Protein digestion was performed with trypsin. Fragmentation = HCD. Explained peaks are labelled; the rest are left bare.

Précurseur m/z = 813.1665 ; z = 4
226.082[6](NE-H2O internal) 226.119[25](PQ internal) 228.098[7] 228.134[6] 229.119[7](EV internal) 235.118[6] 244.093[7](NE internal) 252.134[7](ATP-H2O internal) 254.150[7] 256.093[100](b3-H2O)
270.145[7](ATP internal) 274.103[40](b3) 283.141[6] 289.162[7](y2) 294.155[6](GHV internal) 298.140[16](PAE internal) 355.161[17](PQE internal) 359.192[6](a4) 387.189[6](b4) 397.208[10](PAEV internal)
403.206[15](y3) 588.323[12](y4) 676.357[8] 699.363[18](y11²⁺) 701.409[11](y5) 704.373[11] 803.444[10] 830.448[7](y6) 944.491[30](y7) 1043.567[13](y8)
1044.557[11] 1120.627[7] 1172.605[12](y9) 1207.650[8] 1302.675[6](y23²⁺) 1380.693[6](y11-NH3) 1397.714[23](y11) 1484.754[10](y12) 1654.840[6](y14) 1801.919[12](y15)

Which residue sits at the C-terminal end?
Arginine, i.e. R.

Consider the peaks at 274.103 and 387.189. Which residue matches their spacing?
Peak-to-peak difference 113.086; matches leucine or isoleucine (L/I), residue mass 113.084.

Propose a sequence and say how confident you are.
#1 DSAISATPAEVLGHVFGLSPQEVNELK[Carbamidomethyl]NNR (prob. 90%)

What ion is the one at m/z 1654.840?
That peak, m/z 1654.840, is y14: the last 14 residues (GLSPQEVNELKNNR), charge 1+.

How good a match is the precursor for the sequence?
The error is -1.7 ppm relative to the theoretical m/z of 813.1679.

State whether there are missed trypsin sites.
There are none.